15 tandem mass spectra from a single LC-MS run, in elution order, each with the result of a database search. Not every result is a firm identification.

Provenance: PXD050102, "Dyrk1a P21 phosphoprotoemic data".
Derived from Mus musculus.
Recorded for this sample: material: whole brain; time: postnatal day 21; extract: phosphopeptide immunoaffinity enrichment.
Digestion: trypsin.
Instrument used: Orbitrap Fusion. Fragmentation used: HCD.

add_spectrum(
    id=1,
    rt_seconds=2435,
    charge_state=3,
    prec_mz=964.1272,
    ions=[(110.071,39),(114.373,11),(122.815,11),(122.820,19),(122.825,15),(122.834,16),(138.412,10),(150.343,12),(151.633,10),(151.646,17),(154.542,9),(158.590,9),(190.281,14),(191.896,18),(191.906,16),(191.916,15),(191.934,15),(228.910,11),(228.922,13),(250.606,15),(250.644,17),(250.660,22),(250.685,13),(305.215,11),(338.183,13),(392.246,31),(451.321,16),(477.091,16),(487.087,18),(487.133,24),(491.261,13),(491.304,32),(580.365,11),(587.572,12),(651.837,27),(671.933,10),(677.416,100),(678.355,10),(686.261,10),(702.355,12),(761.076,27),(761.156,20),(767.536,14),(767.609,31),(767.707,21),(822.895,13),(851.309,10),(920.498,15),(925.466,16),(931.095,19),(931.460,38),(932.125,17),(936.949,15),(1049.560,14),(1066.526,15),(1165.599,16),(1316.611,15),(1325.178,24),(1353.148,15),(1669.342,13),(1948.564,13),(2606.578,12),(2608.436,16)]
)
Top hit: (tmtpro)-SPTSTNSSVHTGS(ph)DVEQDPEK(tmtpro) [90%] / (tmtpro)-SPTSTNSSVHT(ph)GSDVEQDPEK(tmtpro) [5%]
Modified residues: a TMTpro tag on the N-terminus, phosphorylation on S13 and a TMTpro tag on K21 | Elemental formula: C104[13C]14H191N28[15N]4O49P | Monoisotopic mass: 2889.3526 Da | Source protein: Protein kinase C binding protein 1 (Zmynd8, Q80Y82) | Residues: 456-476 | Neutral mass: 2889.360 Da | Stretches of unproven order: P2-S8, G12-V15, Q17-D18
Labelled peaks for the first candidate: 451.321 -> y1; 580.365 -> y2; 677.416 -> y3; 920.498 -> y5; 1049.560 -> y6; 392.246 -> b1; 1066.526 -> b8; 1165.599 -> b9; 651.837 -> b10++; 702.355 -> b11++; 822.895 -> b14-H3PO4++; 936.949 -> b16-H3PO4++; 931.460 -> precursor-H3PO4+++; 338.183 -> internal VHT; 110.071 -> immonium H; 305.215 -> cleaved tag

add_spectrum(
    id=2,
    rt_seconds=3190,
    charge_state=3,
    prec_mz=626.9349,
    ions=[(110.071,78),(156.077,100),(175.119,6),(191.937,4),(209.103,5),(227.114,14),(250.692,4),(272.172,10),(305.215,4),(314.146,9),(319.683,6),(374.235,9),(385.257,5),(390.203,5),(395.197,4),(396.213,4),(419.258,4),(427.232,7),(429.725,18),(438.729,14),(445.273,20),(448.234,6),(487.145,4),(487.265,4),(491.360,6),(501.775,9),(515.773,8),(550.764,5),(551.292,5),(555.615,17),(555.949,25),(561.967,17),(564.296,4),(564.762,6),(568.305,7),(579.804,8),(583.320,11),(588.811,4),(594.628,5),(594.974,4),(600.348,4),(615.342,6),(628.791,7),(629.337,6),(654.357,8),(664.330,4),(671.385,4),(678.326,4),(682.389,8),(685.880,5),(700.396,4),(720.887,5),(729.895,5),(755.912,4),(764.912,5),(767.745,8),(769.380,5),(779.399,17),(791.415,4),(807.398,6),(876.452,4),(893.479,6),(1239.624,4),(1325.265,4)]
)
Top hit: (tmtpro)-NY(ph)SSS(ph)PPC(cam)HLPR [35%] / (tmtpro)-NYS(ph)SS(ph)PPC(cam)HLPR [20%] / (tmtpro)-NY(ph)S(ph)SSPPC(cam)HLPR [15%] / (tmtpro)-NYSS(ph)S(ph)PPC(cam)HLPR [10%]
Neutral mass: 1877.783 Da
Labelled peaks for the first candidate: 175.119 -> y1; 272.172 -> y2; 385.257 -> y3; 779.399 -> y6; 390.203 -> y6++; 876.452 -> y7; 438.729 -> y7++; 419.258 -> b1; 110.071 -> immonium H; 305.215 -> cleaved tag

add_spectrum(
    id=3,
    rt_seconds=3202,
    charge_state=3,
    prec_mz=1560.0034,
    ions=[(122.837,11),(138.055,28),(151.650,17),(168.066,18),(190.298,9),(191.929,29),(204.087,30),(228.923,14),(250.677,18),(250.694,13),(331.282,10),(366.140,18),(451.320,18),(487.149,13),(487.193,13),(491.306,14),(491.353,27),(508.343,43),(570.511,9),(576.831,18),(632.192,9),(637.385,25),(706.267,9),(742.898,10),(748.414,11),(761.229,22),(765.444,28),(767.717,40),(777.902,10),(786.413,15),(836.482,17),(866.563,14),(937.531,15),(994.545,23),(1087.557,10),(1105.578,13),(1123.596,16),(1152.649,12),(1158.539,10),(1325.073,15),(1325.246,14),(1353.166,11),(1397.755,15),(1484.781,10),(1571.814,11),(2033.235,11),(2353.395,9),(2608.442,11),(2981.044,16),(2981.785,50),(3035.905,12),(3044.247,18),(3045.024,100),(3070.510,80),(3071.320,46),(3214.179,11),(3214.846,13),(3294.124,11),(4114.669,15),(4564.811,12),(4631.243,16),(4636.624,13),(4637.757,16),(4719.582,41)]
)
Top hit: (tmtpro)-K(tmtpro)EGGGDSSASSPTEEEQEQGEM(ox)S(ph)AC(cam)S(ph)DEGTAQEGK(tmtpro) [45%] / (tmtpro)-K(tmtpro)EGGGDSSASSPT(ph)EEEQEQGEM(ox)SAC(cam)S(ph)DEGTAQEGK(tmtpro) [25%] / (tmtpro)-K(tmtpro)EGGGDSSASSPT(ph)EEEQEQGEM(ox)S(ph)AC(cam)SDEGTAQEGK(tmtpro) [20%]
Source protein: MARCKS-related protein (Marcksl1, P28667) | Residues: 110-144 | Neutral mass: 4676.988 Da
Labelled peaks for the first candidate: 451.320 -> y1; 508.343 -> y2; 637.385 -> y3; 765.444 -> y4; 836.482 -> y5; 937.531 -> y6; 994.545 -> y7; 1123.596 -> y8; 866.563 -> b2; 1152.649 -> b6; 576.831 -> b6++; 1397.755 -> b9; 1484.781 -> b10; 742.898 -> b10++; 1571.814 -> b11; 786.413 -> b11++; 748.414 -> y4-NH3; 1105.578 -> y8-H2O; 777.902 -> b11-NH3++

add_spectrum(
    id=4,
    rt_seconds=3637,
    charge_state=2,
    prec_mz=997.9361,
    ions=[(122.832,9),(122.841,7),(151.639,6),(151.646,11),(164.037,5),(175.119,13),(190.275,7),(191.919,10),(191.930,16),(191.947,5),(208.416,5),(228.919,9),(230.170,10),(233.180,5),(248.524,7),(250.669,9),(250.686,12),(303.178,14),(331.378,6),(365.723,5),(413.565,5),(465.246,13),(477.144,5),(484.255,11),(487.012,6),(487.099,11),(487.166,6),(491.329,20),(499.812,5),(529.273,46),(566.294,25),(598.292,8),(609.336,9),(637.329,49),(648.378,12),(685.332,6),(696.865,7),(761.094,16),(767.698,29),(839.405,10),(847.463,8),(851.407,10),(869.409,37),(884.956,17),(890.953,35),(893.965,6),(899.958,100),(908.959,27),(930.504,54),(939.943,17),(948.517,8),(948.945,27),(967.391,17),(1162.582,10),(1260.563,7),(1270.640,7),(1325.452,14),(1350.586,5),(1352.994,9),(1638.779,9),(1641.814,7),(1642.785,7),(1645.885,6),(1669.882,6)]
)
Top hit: (tmtpro)-C(cam)TAPLT(ph)PSSS(ph)PEQR [95%]
Modified residues: a TMTpro tag on the N-terminus, carbamidomethylation on C1, phosphorylation on T6 and phosphorylation on S10 | Elemental formula: C70[13C]7H130N20[15N]2O33P2S | Monoisotopic mass: 1993.8542 Da | Source protein: Serine/threonine-protein phosphatase 6 regulatory subunit 3 (Ppp6r3, Q922D4) | Residues: 815-828 | Neutral mass: 1993.858 Da | Stretches of unproven order: P4-L5, P7-S10, P11-E12
Labelled peaks: 175.119 -> y1; 303.178 -> y2; 529.273 -> y4; 967.391 -> y8; 465.246 -> b1; 566.294 -> b2; 637.329 -> b3; 847.463 -> b5; 598.292 -> y5-H3PO4; 685.332 -> y6-H3PO4; 869.409 -> y8-H3PO4; 1260.563 -> y11-H3PO4; 930.504 -> b6-H3PO4; 609.336 -> a3; 948.945 -> precursor-H3PO4++

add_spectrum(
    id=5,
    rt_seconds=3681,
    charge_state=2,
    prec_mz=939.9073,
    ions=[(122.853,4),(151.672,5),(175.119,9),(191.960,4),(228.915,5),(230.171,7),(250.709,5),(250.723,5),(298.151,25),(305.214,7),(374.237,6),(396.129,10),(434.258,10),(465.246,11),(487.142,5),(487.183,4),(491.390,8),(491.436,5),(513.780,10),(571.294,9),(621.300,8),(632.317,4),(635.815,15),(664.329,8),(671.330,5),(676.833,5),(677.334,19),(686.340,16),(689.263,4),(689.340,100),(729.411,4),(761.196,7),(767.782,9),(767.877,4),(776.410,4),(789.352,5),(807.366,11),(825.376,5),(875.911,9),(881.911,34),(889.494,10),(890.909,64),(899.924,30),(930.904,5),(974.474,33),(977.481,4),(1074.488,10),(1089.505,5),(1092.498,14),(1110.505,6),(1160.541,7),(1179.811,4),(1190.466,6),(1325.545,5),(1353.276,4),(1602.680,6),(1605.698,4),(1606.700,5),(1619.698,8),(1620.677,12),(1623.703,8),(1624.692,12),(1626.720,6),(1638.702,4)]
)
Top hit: (tmtpro)-C(cam)SS(ph)ADGLDGPTMGAR [70%] / (tmtpro)-C(cam)S(ph)SADGLDGPTMGAR [30%]
Source protein: Disks large-associated protein 3 (Dlgap3, Q6PFD5) | Residues: 577-591 | Neutral mass: 1877.800 Da
Labelled peaks for the first candidate: 175.119 -> y1; 632.317 -> y6; 689.340 -> y7; 974.474 -> y10; 1089.505 -> y11; 1160.541 -> y12; 465.246 -> b1; 1190.466 -> b8; 671.330 -> y7-H2O; 621.300 -> b3-H3PO4; 807.366 -> b5-H3PO4; 977.481 -> b7-H3PO4; 1092.498 -> b8-H3PO4; 1606.700 -> b14-H3PO4; 890.909 -> precursor-H3PO4++; 930.904 -> precursor-H2O++; 305.214 -> cleaved tag

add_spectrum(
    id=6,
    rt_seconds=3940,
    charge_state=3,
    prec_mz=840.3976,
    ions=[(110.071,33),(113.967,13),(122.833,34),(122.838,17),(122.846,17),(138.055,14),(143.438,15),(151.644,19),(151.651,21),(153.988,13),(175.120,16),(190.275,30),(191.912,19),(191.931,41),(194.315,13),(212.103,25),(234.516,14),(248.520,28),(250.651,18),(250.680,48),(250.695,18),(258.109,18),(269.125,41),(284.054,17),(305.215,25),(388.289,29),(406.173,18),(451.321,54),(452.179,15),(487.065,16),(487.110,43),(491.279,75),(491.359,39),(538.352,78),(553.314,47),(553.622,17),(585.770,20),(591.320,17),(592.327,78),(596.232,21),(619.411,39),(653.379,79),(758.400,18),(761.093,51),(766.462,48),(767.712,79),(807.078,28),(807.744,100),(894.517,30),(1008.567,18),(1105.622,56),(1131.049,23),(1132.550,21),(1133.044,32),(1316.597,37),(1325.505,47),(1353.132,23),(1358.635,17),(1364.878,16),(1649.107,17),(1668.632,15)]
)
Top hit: (tmtpro)-ADTPS(ph)GDEQEPNGALDSK(tmtpro) [98%]
Modified residues: a TMTpro tag on the N-terminus, phosphorylation on S5 and a TMTpro tag on K18 | Elemental formula: C89[13C]14H166N23[15N]4O43P | Monoisotopic mass: 2518.1722 Da | Source protein: SRSF protein kinase 1 (Srpk1, O70551) | Residues: 446-463 | Neutral mass: 2518.171 Da | Stretches of unproven order: A1-D2, P4-E10, G13-A14
Labelled peaks: 451.321 -> y1; 538.352 -> y2; 653.379 -> y3; 766.462 -> y4; 894.517 -> y6; 1008.567 -> y7; 1105.622 -> y8; 553.314 -> y8++; 491.279 -> b2; 592.327 -> b3; 758.400 -> b5-H3PO4; 1316.597 -> b10-H3PO4; 807.744 -> precursor-H3PO4+++; 269.125 -> internal PNG; 305.215 -> cleaved tag

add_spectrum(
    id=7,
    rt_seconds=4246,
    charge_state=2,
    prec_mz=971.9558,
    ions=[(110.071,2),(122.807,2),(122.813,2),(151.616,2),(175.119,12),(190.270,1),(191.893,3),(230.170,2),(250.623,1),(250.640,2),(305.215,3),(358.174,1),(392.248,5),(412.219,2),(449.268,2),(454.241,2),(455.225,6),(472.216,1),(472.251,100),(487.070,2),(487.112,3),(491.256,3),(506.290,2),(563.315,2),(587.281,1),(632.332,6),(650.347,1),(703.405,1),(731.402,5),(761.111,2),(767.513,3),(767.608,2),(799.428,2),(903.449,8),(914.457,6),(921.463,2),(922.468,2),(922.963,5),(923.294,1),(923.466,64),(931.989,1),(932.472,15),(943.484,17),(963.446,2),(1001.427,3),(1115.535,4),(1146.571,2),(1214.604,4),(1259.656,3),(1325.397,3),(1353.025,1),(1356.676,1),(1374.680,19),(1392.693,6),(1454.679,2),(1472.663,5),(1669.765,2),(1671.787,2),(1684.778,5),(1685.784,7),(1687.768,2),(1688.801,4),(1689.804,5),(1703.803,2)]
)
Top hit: (tmtpro)-SGGGS(ph)VGNGSVLDPAER [65%] / (tmtpro)-SGGGSVGNGS(ph)VLDPAER [25%]
Source protein: Isoform PLEC-0,1C of Plectin (Plec, Q9QXS1-6) | Residues: 44-60 | Neutral mass: 1941.897 Da
Labelled peaks for the first candidate: 175.119 -> y1; 472.251 -> y4; 587.281 -> y5; 799.428 -> y7; 943.484 -> y9; 392.248 -> b1; 449.268 -> b2; 506.290 -> b3; 563.315 -> b4; 358.174 -> y3-NH3; 454.241 -> y4-H2O; 455.225 -> y4-NH3; 632.332 -> b5-H3PO4; 731.402 -> b6-H3PO4; 922.963 -> precursor-H3PO4++; 963.446 -> precursor-NH3++; 305.215 -> cleaved tag

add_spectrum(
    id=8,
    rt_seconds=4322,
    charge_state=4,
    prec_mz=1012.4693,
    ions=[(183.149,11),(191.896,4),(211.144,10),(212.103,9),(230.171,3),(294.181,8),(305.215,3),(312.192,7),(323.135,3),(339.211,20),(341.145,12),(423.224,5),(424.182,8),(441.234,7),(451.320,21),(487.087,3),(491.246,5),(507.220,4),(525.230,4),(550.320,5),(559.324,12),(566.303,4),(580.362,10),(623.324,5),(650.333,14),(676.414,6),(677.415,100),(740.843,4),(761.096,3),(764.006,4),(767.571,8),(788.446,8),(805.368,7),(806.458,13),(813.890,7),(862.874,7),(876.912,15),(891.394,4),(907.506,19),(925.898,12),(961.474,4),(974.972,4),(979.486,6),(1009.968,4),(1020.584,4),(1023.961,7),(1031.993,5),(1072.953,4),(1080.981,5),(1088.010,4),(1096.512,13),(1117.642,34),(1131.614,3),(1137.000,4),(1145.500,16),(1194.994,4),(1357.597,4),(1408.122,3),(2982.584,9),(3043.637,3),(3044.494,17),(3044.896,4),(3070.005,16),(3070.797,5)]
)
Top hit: (tmtpro)-TEDERIT(ph)NHEDGS(ph)PVNEPNETTPLTEPEK(tmtpro) [98%]
Modified residues: a TMTpro tag on the N-terminus, phosphorylation on T7, phosphorylation on S13 and a TMTpro tag on K29 | Elemental formula: C151[13C]14H264N40[15N]4O69P2 | Monoisotopic mass: 4045.8328 Da | Source protein: Neural cell adhesion molecule 2 (Ncam2, O35136) | Residues: 774-802 | Neutral mass: 4045.848 Da | Stretches of unproven order: T1-D3, E4-H9, S13-V15, N16-T22
Labelled peaks: 451.320 -> y1; 580.362 -> y2; 677.415 -> y3; 339.211 -> y3++; 806.458 -> y4; 907.506 -> y5; 1020.584 -> y6; 1117.642 -> y7; 559.324 -> y7++; 650.333 -> b3; 740.843 -> b9++; 805.368 -> b10++; 862.874 -> b11++; 891.394 -> b12++; 1072.953 -> b15++; 788.446 -> y4-H2O; 550.320 -> y7-H2O++; 566.303 -> b7-H3PO4++; 623.324 -> b8-H3PO4++; 813.890 -> b11-H3PO4++; 925.898 -> b13-H3PO4++; 1023.961 -> b15-H3PO4++; 1080.981 -> b16-H3PO4++; 1145.500 -> b17-H3PO4++; 183.149 -> internal PL-CO; 211.144 -> internal PL; 212.103 -> internal PN; 294.181 -> internal TPL-H2O; 312.192 -> internal TPL; 323.135 -> internal NEP-H2O; 341.145 -> internal NEP; 441.234 -> internal PLTE; 305.215 -> cleaved tag

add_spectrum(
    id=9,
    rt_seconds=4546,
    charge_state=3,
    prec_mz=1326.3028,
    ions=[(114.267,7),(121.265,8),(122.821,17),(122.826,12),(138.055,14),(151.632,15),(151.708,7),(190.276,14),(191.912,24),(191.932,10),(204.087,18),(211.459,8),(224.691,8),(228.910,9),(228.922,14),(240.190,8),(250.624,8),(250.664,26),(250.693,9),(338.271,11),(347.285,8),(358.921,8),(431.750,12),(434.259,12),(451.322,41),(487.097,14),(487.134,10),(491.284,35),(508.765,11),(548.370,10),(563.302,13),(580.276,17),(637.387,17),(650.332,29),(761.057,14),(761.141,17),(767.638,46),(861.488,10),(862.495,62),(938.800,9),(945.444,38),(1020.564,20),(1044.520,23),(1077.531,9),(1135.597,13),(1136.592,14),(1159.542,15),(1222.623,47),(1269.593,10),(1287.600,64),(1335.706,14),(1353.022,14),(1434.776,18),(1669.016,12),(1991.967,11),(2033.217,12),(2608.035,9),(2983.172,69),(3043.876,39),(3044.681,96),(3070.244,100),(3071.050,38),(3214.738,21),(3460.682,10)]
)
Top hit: (tmtpro)-EESPM(ox)DVDQPS(ph)PSAQDTQSIVISDGTPQGEK(tmtpro) [60%] / (tmtpro)-EESPM(ox)DVDQPSPS(ph)AQDTQSIVISDGTPQGEK(tmtpro) [10%] / (tmtpro)-EESPM(ox)DVDQPSPSAQDTQS(ph)IVISDGTPQGEK(tmtpro) [10%] / (tmtpro)-EES(ph)PM(ox)DVDQPSPSAQDTQSIVISDGTPQGEK(tmtpro) [5%]
Source protein: E3 ubiquitin-protein ligase HUWE1 (Huwe1, Q7TMY8) | Residues: 3808-3838 | Neutral mass: 3975.887 Da
Labelled peaks for the first candidate: 451.322 -> y1; 637.387 -> y3; 862.495 -> y5; 431.750 -> y5++; 1020.564 -> y7; 1135.597 -> y8; 1222.623 -> y9; 1335.706 -> y10; 1434.776 -> y11; 434.259 -> b1; 563.302 -> b2; 650.332 -> b3; 945.444 -> b6-CH4SO; 1044.520 -> b7-CH4SO; 1159.542 -> b8-CH4SO; 1287.600 -> b9-CH4SO; 1136.592 -> y8 M+1

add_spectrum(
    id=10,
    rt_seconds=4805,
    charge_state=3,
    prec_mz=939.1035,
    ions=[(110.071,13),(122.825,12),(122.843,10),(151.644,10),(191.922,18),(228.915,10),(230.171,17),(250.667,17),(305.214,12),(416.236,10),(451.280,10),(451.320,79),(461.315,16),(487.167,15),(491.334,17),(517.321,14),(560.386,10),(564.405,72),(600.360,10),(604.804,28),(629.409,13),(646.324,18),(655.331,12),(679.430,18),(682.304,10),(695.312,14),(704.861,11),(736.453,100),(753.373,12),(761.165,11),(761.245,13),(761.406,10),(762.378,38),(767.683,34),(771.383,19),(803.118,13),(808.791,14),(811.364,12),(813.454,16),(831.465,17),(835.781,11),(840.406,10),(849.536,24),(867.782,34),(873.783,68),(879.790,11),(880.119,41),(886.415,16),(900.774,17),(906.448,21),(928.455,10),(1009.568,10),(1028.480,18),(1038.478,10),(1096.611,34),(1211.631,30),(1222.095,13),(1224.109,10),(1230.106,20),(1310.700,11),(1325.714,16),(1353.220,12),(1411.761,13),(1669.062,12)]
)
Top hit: (tmtpro)-RVS(ph)SDEEHT(ph)VDSC(cam)IGDIK(tmtpro) [60%] / (tmtpro)-RVSS(ph)DEEHT(ph)VDSC(cam)IGDIK(tmtpro) [40%]
Source protein: Ubiquitin carboxyl-terminal hydrolase 34 (Usp34, Q6ZQ93) | Residues: 3393-3410 | Neutral mass: 2814.289 Da
Labelled peaks for the first candidate: 451.320 -> y1; 564.405 -> y2; 679.430 -> y3; 736.453 -> y4; 849.536 -> y5; 1009.568 -> y6; 1096.611 -> y7; 1211.631 -> y8; 1310.700 -> y9; 461.315 -> b1; 560.386 -> b2; 629.409 -> b3-H3PO4; 831.465 -> b5-H3PO4; 416.236 -> b5-H3PO4++; 811.364 -> b11-H3PO4++; 906.448 -> precursor-H3PO4+++; 110.071 -> immonium H; 305.214 -> cleaved tag

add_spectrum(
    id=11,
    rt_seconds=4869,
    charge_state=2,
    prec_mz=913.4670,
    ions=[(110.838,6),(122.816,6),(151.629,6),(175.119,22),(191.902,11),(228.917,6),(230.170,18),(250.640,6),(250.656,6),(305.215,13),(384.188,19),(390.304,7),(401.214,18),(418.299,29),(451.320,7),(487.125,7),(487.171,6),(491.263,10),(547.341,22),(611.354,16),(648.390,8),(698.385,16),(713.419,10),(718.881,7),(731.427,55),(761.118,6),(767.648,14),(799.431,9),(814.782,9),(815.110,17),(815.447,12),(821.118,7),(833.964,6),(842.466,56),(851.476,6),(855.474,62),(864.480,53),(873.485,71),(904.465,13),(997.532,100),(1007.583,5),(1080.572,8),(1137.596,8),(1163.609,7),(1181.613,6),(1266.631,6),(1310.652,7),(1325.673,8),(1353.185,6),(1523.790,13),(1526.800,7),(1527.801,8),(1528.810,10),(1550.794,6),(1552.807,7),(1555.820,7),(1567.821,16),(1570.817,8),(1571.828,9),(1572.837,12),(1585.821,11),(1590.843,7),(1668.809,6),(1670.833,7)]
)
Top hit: (tmtpro)-LETT(ph)PTTSPLPER [99%]
Modified residues: a TMTpro tag on the N-terminus and phosphorylation on T4 | Elemental formula: C70[13C]7H130N17[15N]2O29P | Monoisotopic mass: 1824.9195 Da | Source protein: Leucine-rich repeat-containing protein 7 (Lrrc7, Q80TE7) | Residues: 862-874 | Neutral mass: 1824.919 Da | Stretches of unproven order: P5-T6, P9-L10, P11-E12
Labelled peaks: 175.119 -> y1; 401.214 -> y3; 611.354 -> y5; 698.385 -> y6; 799.431 -> y7; 997.532 -> y9; 418.299 -> b1; 547.341 -> b2; 648.390 -> b3; 384.188 -> y3-NH3; 1080.572 -> y10-H3PO4; 1181.613 -> y11-H3PO4; 1310.652 -> y12-H3PO4; 731.427 -> b4-H3PO4; 390.304 -> a1; 864.480 -> precursor-H3PO4++; 904.465 -> precursor-H2O++; 305.215 -> cleaved tag

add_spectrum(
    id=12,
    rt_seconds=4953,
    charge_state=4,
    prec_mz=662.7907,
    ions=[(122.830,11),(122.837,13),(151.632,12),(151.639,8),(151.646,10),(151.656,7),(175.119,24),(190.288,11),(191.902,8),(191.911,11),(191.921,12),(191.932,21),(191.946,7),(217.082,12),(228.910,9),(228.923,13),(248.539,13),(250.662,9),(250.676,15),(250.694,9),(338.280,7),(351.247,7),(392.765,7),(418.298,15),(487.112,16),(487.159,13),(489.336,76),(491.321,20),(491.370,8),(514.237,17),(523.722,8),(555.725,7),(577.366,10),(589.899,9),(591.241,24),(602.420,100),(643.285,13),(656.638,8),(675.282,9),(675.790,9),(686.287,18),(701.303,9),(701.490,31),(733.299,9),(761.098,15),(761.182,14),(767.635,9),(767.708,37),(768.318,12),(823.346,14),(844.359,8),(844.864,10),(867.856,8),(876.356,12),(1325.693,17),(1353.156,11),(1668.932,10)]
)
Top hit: (tmtpro)-LALVT(ph)DADSVAS(ph)AM(ox)HGDSHDR [55%] / (tmtpro)-LALVTDADS(ph)VAS(ph)AM(ox)HGDSHDR [45%]
Source protein: Isoform 2 of Mechanosensitive cation channel TMEM63B (Tmem63b, Q3TWI9-2) | Residues: 72-92 | Neutral mass: 2647.134 Da
Labelled peaks for the first candidate: 175.119 -> y1; 514.237 -> y4; 686.287 -> y6; 823.346 -> y7; 418.298 -> b1; 489.336 -> b2; 602.420 -> b3; 701.490 -> b4; 555.725 -> y10-H3PO4++; 591.241 -> y11-H3PO4++

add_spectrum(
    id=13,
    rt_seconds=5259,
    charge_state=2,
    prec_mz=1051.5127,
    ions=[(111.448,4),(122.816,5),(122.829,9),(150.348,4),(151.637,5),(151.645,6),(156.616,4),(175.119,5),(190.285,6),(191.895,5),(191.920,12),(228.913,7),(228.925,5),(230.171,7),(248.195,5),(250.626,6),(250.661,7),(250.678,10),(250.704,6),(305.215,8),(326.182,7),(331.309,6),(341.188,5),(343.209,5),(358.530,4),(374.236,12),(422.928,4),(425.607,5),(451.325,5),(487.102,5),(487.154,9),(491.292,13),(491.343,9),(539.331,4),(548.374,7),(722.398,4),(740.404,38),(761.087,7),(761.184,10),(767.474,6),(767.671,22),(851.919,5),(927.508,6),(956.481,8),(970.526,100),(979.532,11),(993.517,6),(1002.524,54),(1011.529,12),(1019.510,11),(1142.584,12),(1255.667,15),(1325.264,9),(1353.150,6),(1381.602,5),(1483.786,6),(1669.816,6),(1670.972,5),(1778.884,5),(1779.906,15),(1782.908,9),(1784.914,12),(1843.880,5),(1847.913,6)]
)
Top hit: (tmtpro)-S(ph)M(ox)EVLSVTDGGSPVPAR [99%]
Modified residues: a TMTpro tag on the N-terminus, phosphorylation on S1 and oxidation on M2 | Elemental formula: C79[13C]7H146N21[15N]2O33PS | Monoisotopic mass: 2101.0087 Da | Source protein: Serine/threonine-protein kinase BRSK2 (Brsk2, Q69Z98) | Residues: 383-399 | Neutral mass: 2101.011 Da | Stretches of unproven order: S1-M2, E3-V4, S6-V7, T8-D9, G10-S12, P13-V14, P15-A16
Labelled peaks: 175.119 -> y1; 343.209 -> y3; 539.331 -> y5; 740.404 -> y8; 956.481 -> y10; 1142.584 -> y12; 1255.667 -> y13; 1483.786 -> y15; 326.182 -> y3-NH3; 722.398 -> y8-H2O; 1002.524 -> precursor-H3PO4++; 1019.510 -> precursor-CH4SO++; 305.215 -> cleaved tag

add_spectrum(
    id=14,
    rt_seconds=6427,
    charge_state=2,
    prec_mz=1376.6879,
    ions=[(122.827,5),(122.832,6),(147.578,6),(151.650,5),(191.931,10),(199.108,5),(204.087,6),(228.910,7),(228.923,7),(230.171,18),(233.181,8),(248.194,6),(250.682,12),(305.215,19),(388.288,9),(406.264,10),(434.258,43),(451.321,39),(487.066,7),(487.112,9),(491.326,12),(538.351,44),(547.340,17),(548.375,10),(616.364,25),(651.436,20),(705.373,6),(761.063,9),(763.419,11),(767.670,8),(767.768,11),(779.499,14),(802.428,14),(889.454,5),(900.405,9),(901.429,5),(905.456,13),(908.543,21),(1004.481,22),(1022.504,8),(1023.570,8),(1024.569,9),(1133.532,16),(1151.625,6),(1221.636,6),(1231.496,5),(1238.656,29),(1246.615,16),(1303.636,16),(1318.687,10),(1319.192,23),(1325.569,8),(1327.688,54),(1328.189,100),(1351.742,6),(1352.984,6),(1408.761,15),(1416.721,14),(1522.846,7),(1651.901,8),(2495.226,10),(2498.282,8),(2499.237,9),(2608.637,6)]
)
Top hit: (tmtpro)-ELS(ph)GESDELGISQDEQLSK(tmtpro) [98%]
Modified residues: a TMTpro tag on the N-terminus, phosphorylation on S3 and a TMTpro tag on K19 | Elemental formula: C100[13C]14H189N24[15N]4O47P | Monoisotopic mass: 2751.3349 Da | Source protein: SH3 domain-containing kinase-binding protein 1 (Sh3kbp1, Q8R550) | Residues: 154-172 | Neutral mass: 2751.361 Da | Stretches of unproven order: S3-E5, S6-E8
Labelled peaks: 451.321 -> y1; 538.351 -> y2; 651.436 -> y3; 779.499 -> y4; 908.543 -> y5; 1023.570 -> y6; 1151.625 -> y7; 1238.656 -> y8; 1351.742 -> y9; 1408.761 -> y10; 434.258 -> b1; 547.340 -> b2; 900.405 -> b5; 1231.496 -> b8; 1221.636 -> y8-NH3; 616.364 -> b3-H3PO4; 802.428 -> b5-H3PO4; 889.454 -> b6-H3PO4; 1004.481 -> b7-H3PO4; 1133.532 -> b8-H3PO4; 1246.615 -> b9-H3PO4; 1303.636 -> b10-H3PO4; 1416.721 -> b11-H3PO4; 406.264 -> a1; 1327.688 -> precursor-H3PO4++; 305.215 -> cleaved tag; 1024.569 -> y6 M+1; 1328.189 -> precursor-H3PO4++ M+1

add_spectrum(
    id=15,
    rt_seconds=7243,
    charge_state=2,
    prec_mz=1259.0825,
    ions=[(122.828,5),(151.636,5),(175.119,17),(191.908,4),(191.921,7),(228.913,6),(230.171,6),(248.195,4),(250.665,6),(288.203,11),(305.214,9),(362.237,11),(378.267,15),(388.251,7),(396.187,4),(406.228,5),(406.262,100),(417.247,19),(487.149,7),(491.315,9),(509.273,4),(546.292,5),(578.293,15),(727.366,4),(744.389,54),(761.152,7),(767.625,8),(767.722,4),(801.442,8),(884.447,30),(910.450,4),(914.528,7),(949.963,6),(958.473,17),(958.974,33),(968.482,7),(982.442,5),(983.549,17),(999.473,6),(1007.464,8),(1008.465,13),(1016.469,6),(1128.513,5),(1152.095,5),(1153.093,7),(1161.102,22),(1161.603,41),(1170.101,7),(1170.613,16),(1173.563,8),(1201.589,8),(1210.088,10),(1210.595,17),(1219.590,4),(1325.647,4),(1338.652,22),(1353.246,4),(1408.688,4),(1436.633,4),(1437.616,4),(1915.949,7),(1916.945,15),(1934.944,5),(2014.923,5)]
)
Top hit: (tmtpro)-TPPSNLS(ph)PIEDAS(ph)PTEELR [99%]
Modified residues: a TMTpro tag on the N-terminus, phosphorylation on S7 and phosphorylation on S13 | Elemental formula: C95[13C]7H168N24[15N]2O43P2 | Monoisotopic mass: 2516.1409 Da | Neutral mass: 2516.150 Da | Stretches of unproven order: P2-N5, P8-S13, P14-T15
Labelled peaks: 175.119 -> y1; 288.203 -> y2; 417.247 -> y3; 546.292 -> y4; 744.389 -> y6; 1436.633 -> y12; 406.262 -> b1; 801.442 -> b5; 914.528 -> b6; 727.366 -> y6-NH3; 884.447 -> y8-H3PO4; 999.473 -> y9-H3PO4; 1128.513 -> y10-H3PO4; 1338.652 -> y12-H3PO4; 1007.464 -> y18-H3PO4++; 983.549 -> b7-H3PO4; 378.267 -> a1; 1210.088 -> precursor-H3PO4++; 396.187 -> internal PPSN; 509.273 -> internal PPSNL; 305.214 -> cleaved tag; 1210.595 -> precursor-H3PO4++ M+1